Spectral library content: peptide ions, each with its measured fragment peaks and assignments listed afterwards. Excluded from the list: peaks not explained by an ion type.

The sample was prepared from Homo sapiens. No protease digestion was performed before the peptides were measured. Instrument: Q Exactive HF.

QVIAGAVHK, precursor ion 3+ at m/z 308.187
(72.082,22) "immonium V"
(84.045,8) "immonium Q-NH3"
(84.082,10) "immonium K-NH3"
(86.097,100) "immonium L/I"
(101.072,7) "a1"
(129.066,6) "AG internal"
(129.103,8) "y1-H2O"
(130.087,4) "y1-NH3"
(147.113,11) "y1"
(157.134,7) "IA-CO internal"
(185.129,4) "IA internal"
(192.124,2) "y3++"
(200.140,7) "a2"
(210.124,14) "b2-H2O"
(211.108,3) "b2-NH3"
(227.643,4) "y4++"
(237.135,7) "VH internal"
(266.161,13) "y2-H2O"
(284.172,26) "y2"
(323.208,10) "b3-H2O"
(365.193,7) "GAVH internal"
(383.241,7) "y3"
(451.267,9) "b5-H2O"
(454.278,7) "y4"
(511.299,43) "y5"
(522.303,2) "b6-H2O"
(582.337,35) "y6"
Estimated confidence: near certain, 99%

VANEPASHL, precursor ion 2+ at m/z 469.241
(70.066,14) "immonium P"
(72.082,100) "immonium V"
(84.045,4) "immonium E-H2O"
(86.097,36) "immonium L/I"
(87.056,18) "immonium N"
(102.055,18) "immonium E"
(110.072,34) "immonium H"
(132.102,16) "y1"
(143.118,38) "a2"
(171.113,28) "b2"
(269.161,17) "y2"
(285.156,10) "b3"
(356.193,18) "y3"
(393.188,5) "PASH internal"
(427.230,7) "y4"
(524.284,68) "y5"
Estimated confidence: near certain, 99%

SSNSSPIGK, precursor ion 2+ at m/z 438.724
(70.066,17) "immonium P"
(84.081,14) "immonium K-NH3"
(86.097,12) "immonium L/I"
(87.056,49) "immonium N"
(129.102,17) "y1-H2O"
(130.086,5) "y1-NH3"
(147.076,77) "a2"
(147.113,10) "y1"
(157.061,10) "b2-H2O"
(174.087,7) "SN-CO internal"
(175.071,54) "b2"
(183.149,9) "PI-CO internal"
(184.073,11) "SN-H2O internal"
(186.124,10) "y2-H2O"
(187.108,5) "y2-NH3"
(202.082,18) "SN internal"
(204.134,49) "y2"
(211.145,3) "PI internal"
(268.165,5) "PIG internal"
(271.103,9) "b3-H2O"
(289.115,3) "b3"
(298.176,3) "SPI internal"
(317.218,7) "y3"
(342.687,9) "y7-H2O++"
(386.166,3) "NSSP internal"
(396.260,3) "y4-H2O"
(414.270,100) "y4"
(483.295,4) "y5-H2O"
(501.302,38) "y5"
(588.335,52) "y6"
(684.367,3) "y7-H2O"
(685.350,26) "y7-NH3"
(702.378,47) "y7"
(771.404,3) "y8-H2O"
(772.379,3) "y8-NH3"
Estimated confidence: near certain, 99%